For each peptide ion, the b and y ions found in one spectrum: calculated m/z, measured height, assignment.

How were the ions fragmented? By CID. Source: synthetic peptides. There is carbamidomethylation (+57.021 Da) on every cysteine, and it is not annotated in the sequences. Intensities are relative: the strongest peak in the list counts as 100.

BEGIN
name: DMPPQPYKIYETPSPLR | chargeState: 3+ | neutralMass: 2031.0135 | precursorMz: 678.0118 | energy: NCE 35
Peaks
247.075 = 8 [b2]
285.174 = 13 [y5++]
288.203 = 1 [y2]
335.698 = 6 [y6++]
344.127 = 5 [b3]
385.256 = 4 [y3]
400.219 = 3 [y7++]
441.180 = 1 [b4]
472.288 = 13 [y4]
479.229 = 3 [b8++]
481.751 = 4 [y8++]
535.771 = 6 [b9++]
538.293 = 4 [y9++]
569.239 = 83 [b5]
569.341 = 83 [y5]
602.340 = 7 [y10++]
617.302 = 24 [b10++]
666.292 = 24 [b6]
670.388 = 30 [y6]
681.824 = 1 [b11++]
732.347 = 100 [b12++]
732.398 = 100 [y12++]
780.874 = 5 [b13++]
799.431 = 26 [y7]
824.390 = 6 [b14++]
844.954 = 37 [y14++]
893.480 = 89 [y15++]
929.458 = 3 [b16++]
957.450 = 4 [b8]
962.494 = 8 [y8]
1070.534 = 10 [b9]
1075.578 = 3 [y9]
1233.597 = 2 [b10]
1362.640 = 2 [b11]
1463.688 = 5 [b12]
1463.789 = 5 [y12]
END

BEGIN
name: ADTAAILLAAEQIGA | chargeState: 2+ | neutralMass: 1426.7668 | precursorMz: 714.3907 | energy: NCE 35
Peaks
260.160 = 4 [y3]
288.119 = 2 [b3]
359.156 = 2 [b4]
388.219 = 4 [y4]
430.193 = 5 [b5]
517.262 = 17 [y5]
543.277 = 48 [b6]
588.299 = 51 [y6]
656.361 = 42 [b7]
659.336 = 100 [y7]
769.445 = 99 [b8]
772.420 = 37 [y8]
840.483 = 61 [b9]
885.504 = 67 [y9]
911.520 = 25 [b10]
998.588 = 9 [y10]
1040.562 = 9 [b11]
1069.625 = 3 [y11]
1140.662 = 2 [y12]
1168.621 = 15 [b12]
1241.710 = 1 [y13]
1281.705 = 14 [b13]
1338.726 = 1 [b14]
END

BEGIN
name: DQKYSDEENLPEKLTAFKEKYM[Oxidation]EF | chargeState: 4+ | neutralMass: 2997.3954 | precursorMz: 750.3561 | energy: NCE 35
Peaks
244.093 = 3 [b2]
268.129 = 1 [b4++]
295.129 = 1 [y2]
330.825 = 1 [y7+++]
367.165 = 1 [y5++]
369.159 = 1 [b6++]
372.188 = 2 [b3]
379.848 = 1 [y8+++]
403.527 = 1 [y9+++]
433.680 = 1 [b7++]
437.209 = 1 [y10+++]
442.164 = 2 [y3]
495.734 = 4 [y7++]
498.201 = 2 [b8++]
517.602 = 4 [y12+++]
526.242 = 1 [b13+++]
535.251 = 5 [b4]
555.223 = 6 [b9++]
560.617 = 2 [y13+++]
569.268 = 5 [y8++]
592.967 = 24 [y14+++]
597.620 = 4 [b15+++]
605.228 = 9 [y4]
611.765 = 6 [b10++]
621.299 = 2 [b16+++]
622.283 = 4 [b5]
630.662 = 5 [y15+++]
655.310 = 3 [y10++]
660.291 = 3 [b11++]
668.676 = 17 [y16+++]
670.321 = 3 [b17+++]
711.852 = 31 [y11++]
713.020 = 22 [b18+++]
724.812 = 3 [b12++]
733.323 = 13 [y5]
737.310 = 8 [b6]
754.705 = 3 [y18+++]
775.900 = 4 [y12++]
793.047 = 6 [y19+++]
798.732 = 7 [b20+++]
840.421 = 5 [y13++]
845.402 = 4 [b14++]
862.365 = 11 [y6]
866.353 = 11 [b7]
888.948 = 100 [y14++]
895.926 = 3 [b15++]
902.099 = 8 [b22+++]
919.111 = 51 [y22+++]
931.444 = 4 [b16++]
945.113 = 11 [b23+++]
945.490 = 11 [y15++]
961.797 = 6 [y23+++]
990.460 = 7 [y7]
995.395 = 9 [b8]
1002.511 = 13 [y16++]
1004.979 = 4 [b17++]
1067.032 = 2 [y17++]
1069.026 = 2 [b18++]
1109.438 = 9 [b9]
1131.554 = 2 [y18++]
1133.547 = 1 [b19++]
1137.529 = 2 [y8]
1197.595 = 1 [b20++]
1208.566 = 2 [y9]
1222.522 = 3 [b10]
1232.583 = 2 [y20++]
1309.613 = 1 [y10]
1319.575 = 1 [b11]
1352.644 = 1 [b22++]
1422.697 = 1 [y11]
1448.618 = 1 [b12]
1550.792 = 1 [y12]
END

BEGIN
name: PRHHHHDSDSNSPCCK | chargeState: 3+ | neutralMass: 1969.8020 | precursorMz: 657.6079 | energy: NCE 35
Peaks
254.161 = 17 [b2]
307.143 = 15 [y2]
391.220 = 8 [b3]
459.216 = 81 [b7++]
502.732 = 36 [b8++]
528.279 = 74 [b4]
560.245 = 100 [b9++]
564.227 = 33 [y4]
585.214 = 15 [y10++]
665.338 = 25 [b5]
722.272 = 81 [y12++]
852.334 = 38 [y7]
859.331 = 21 [y14++]
912.856 = 5 [b15++]
967.361 = 15 [y8]
1054.393 = 57 [y9]
1119.483 = 7 [b9]
1169.420 = 38 [y10]
1306.479 = 6 [y11]
END

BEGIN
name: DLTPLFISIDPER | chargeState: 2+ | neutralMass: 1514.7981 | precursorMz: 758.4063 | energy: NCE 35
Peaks
229.118 = 3 [b2]
304.162 = 1 [y2]
330.166 = 14 [b3]
401.214 = 24 [y3]
415.224 = 1 [y7++]
427.219 = 2 [b4]
516.241 = 32 [y4]
540.303 = 4 [b5]
545.301 = 1 [y9++]
593.827 = 100 [y10++]
629.325 = 15 [y5]
644.351 = 15 [y11++]
687.371 = 21 [b6]
700.893 = 25 [y12++]
716.357 = 56 [y6]
800.455 = 29 [b7]
829.441 = 32 [y7]
887.487 = 9 [b8]
976.510 = 18 [y8]
1000.571 = 13 [b9]
1089.594 = 4 [y9]
1115.598 = 10 [b10]
1186.647 = 53 [y10]
1212.651 = 1 [b11]
1287.694 = 2 [y11]
1341.694 = 2 [b12]
END

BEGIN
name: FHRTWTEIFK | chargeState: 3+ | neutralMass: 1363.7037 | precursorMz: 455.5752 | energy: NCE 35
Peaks
143.071 = 1 [b2++]
147.113 = 6 [y1]
204.136 = 1 [y3++]
221.121 = 2 [b3++]
271.645 = 2 [b4++]
285.135 = 21 [b2]
294.181 = 7 [y2]
319.181 = 2 [y5++]
364.685 = 13 [b5++]
412.221 = 1 [y6++]
415.209 = 7 [b6++]
441.236 = 10 [b3]
462.745 = 3 [y7++]
479.730 = 27 [b7++]
536.272 = 51 [b8++]
536.308 = 51 [y4]
540.795 = 43 [y8++]
609.325 = 100 [y9++]
609.806 = 100 [b9++]
637.356 = 16 [y5]
728.363 = 2 [b5]
823.435 = 3 [y6]
829.410 = 1 [b6]
924.483 = 3 [y7]
958.453 = 4 [b7]
1071.537 = 4 [b8]
END

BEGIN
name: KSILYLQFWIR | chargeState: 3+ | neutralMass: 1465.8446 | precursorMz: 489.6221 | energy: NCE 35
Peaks
165.113 = 1 [b3++]
175.119 = 13 [y1]
237.645 = 3 [y3++]
288.203 = 15 [y2]
303.186 = 3 [b5++]
311.179 = 22 [y4++]
329.218 = 5 [b3]
359.729 = 19 [b6++]
375.208 = 27 [y5++]
423.758 = 88 [b7++]
431.750 = 34 [y6++]
442.302 = 18 [b4]
474.282 = 100 [y3]
497.292 = 9 [b8++]
513.282 = 6 [y7++]
569.824 = 6 [y8++]
590.332 = 18 [b9++]
605.366 = 58 [b5]
621.351 = 89 [y4]
626.366 = 7 [y9++]
646.874 = 13 [b10++]
669.882 = 2 [y10++]
718.450 = 25 [b6]
749.409 = 18 [y5]
846.508 = 21 [b7]
862.493 = 1 [y6]
993.577 = 5 [b8]
1179.656 = 1 [b9]
END

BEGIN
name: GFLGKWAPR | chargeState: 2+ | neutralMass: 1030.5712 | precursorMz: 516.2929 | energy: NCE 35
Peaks
175.119 = 3 [y1]
205.097 = 14 [b2]
252.152 = 1 [b5++]
272.172 = 15 [y2]
318.181 = 8 [b3]
329.195 = 7 [y5++]
343.209 = 30 [y3]
345.192 = 1 [b6++]
357.706 = 22 [y6++]
375.203 = 9 [b4]
414.248 = 79 [y7++]
429.237 = 1 [b8++]
487.782 = 6 [y8++]
503.298 = 7 [b5]
529.288 = 100 [y4]
657.383 = 19 [y5]
689.377 = 13 [b6]
714.405 = 73 [y6]
760.414 = 14 [b7]
827.489 = 15 [y7]
857.467 = 1 [b8]
END

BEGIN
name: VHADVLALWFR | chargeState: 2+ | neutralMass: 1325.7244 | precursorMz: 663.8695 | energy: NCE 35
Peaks
237.135 = 31 [b2]
308.172 = 12 [b3]
318.179 = 1 [b6++]
322.187 = 9 [y2]
353.698 = 1 [b7++]
403.240 = 1 [y6++]
410.240 = 1 [b8++]
423.199 = 11 [b4]
503.279 = 1 [b9++]
508.267 = 25 [y3]
510.287 = 1 [y8++]
522.267 = 22 [b5]
545.806 = 1 [y9++]
576.814 = 1 [b10++]
614.335 = 50 [y10++]
621.351 = 22 [y4]
635.351 = 25 [b6]
692.388 = 27 [y5]
706.388 = 14 [b7]
805.472 = 35 [y6]
819.472 = 23 [b8]
904.540 = 14 [y7]
1005.552 = 10 [b9]
1019.567 = 33 [y8]
1090.604 = 100 [y9]
1152.620 = 3 [b10]
1227.663 = 1 [y10]
END

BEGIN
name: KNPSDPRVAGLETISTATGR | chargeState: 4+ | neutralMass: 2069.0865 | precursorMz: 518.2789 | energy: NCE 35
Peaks
175.119 = 4 [y1]
214.119 = 1 [b4++]
232.140 = 5 [y2]
243.145 = 1 [b2]
253.140 = 3 [y5++]
265.808 = 1 [b7+++]
296.656 = 7 [y6++]
320.158 = 2 [b6++]
322.510 = 2 [b9+++]
333.188 = 22 [y3]
340.198 = 1 [b3]
353.198 = 2 [y7++]
379.212 = 2 [b11+++]
398.209 = 1 [b7++]
404.225 = 27 [y4]
422.226 = 7 [b12+++]
427.230 = 3 [b4]
468.243 = 3 [y9++]
483.262 = 5 [b9++]
493.604 = 24 [b14+++]
510.286 = 97 [y15+++]
511.773 = 11 [b10++]
522.614 = 1 [b15+++]
542.257 = 100 [b5]
548.629 = 1 [y16+++]
553.296 = 4 [y11++]
556.297 = 14 [b16+++]
568.315 = 4 [b11++]
577.639 = 3 [y17+++]
579.976 = 17 [b17+++]
592.305 = 42 [y6]
613.658 = 33 [b18+++]
632.666 = 15 [b19+++]
632.836 = 15 [b12++]
638.349 = 6 [y13++]
639.310 = 6 [b6]
683.360 = 36 [b13++]
705.389 = 4 [y7]
716.399 = 2 [y14++]
739.902 = 26 [b14++]
783.418 = 5 [b15++]
795.411 = 1 [b7]
806.437 = 1 [y8]
822.439 = 1 [y16++]
865.955 = 1 [y17++]
869.460 = 1 [b17++]
894.479 = 1 [b8]
914.482 = 1 [y18++]
919.984 = 1 [b18++]
935.479 = 1 [y9]
948.495 = 1 [b19++]
1022.538 = 1 [b10]
1048.563 = 1 [y10]
1105.585 = 1 [y11]
END

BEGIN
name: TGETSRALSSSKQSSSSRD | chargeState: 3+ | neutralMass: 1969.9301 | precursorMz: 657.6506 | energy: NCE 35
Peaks
276.125 = 1 [y5++]
288.119 = 4 [b3]
290.146 = 2 [y2]
352.172 = 1 [b7++]
377.178 = 7 [y3]
383.670 = 3 [y7++]
389.167 = 1 [b4]
408.714 = 1 [b8++]
447.717 = 15 [y8++]
452.230 = 1 [b9++]
464.210 = 16 [y4]
476.199 = 1 [b5]
491.233 = 8 [y9++]
495.746 = 1 [b10++]
534.749 = 12 [y10++]
539.262 = 5 [b11++]
551.242 = 39 [y5]
578.265 = 16 [y11++]
603.310 = 10 [b12++]
632.300 = 12 [b6]
634.807 = 7 [y12++]
638.274 = 97 [y6]
667.339 = 37 [b13++]
670.326 = 3 [y13++]
703.337 = 9 [b7]
710.855 = 15 [b14++]
748.377 = 18 [y14++]
754.371 = 4 [b15++]
766.333 = 100 [y7]
791.893 = 8 [y15++]
797.887 = 1 [b16++]
816.421 = 40 [b8]
841.403 = 3 [b17++]
842.416 = 24 [y16++]
894.428 = 10 [y8]
903.453 = 20 [b9]
906.938 = 13 [y17++]
919.454 = 4 [b18++]
935.448 = 9 [y18++]
981.460 = 4 [y9]
990.485 = 19 [b10]
1068.492 = 3 [y10]
1077.517 = 38 [b11]
1155.524 = 3 [y11]
1205.612 = 22 [b12]
1268.608 = 1 [y12]
1339.645 = 1 [y13]
END